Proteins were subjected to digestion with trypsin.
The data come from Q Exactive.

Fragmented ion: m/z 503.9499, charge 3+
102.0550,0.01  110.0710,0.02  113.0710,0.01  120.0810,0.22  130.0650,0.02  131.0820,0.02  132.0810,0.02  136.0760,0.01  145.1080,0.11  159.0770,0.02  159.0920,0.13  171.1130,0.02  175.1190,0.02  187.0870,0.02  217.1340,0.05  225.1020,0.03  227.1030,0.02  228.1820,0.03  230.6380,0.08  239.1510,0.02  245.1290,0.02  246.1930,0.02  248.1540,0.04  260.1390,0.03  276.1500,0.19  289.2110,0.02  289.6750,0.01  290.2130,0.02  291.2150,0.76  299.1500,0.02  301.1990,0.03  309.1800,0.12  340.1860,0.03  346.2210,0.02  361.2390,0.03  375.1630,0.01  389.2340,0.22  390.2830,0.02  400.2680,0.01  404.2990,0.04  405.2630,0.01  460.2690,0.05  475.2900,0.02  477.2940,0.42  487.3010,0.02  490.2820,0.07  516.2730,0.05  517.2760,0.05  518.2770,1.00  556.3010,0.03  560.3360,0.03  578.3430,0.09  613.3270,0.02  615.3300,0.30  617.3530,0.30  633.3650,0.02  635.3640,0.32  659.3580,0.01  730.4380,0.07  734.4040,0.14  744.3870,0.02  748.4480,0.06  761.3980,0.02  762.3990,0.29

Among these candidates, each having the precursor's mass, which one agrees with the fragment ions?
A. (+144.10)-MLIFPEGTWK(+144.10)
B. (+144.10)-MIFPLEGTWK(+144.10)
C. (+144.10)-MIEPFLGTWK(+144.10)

The peptide is (+144.10)-MIEPFLGTWK(+144.10) (C).

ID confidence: firm
Fragment ions: y1 291.2150; y2 477.2940; y2^2 239.1510; y3 578.3430; y3^2 289.6750; y4 635.3640; y5 748.4480; b1 276.1500; b2 389.2340; b3 518.2770; b4 615.3300; b5 762.3990; y2-NH3 460.2690; y2-NH3^2 230.6380; y3-H2O 560.3360; y4-H2O 617.3530; y4-H2O^2 309.1800; y5-H2O 730.4380; b5-H2O 744.3870; a1 248.1540; a2 361.2390; a3 490.2820; a5 734.4040; int. GT-CO 131.0820; int. GT 159.0770; int. LG 171.1130; int. PF-CO 217.1340; int. EP 227.1030; int. PF 245.1290; int. IEP 340.1860; immonium E 102.0550; immonium F 120.0810; immonium W 159.0920; tag ion 145.1080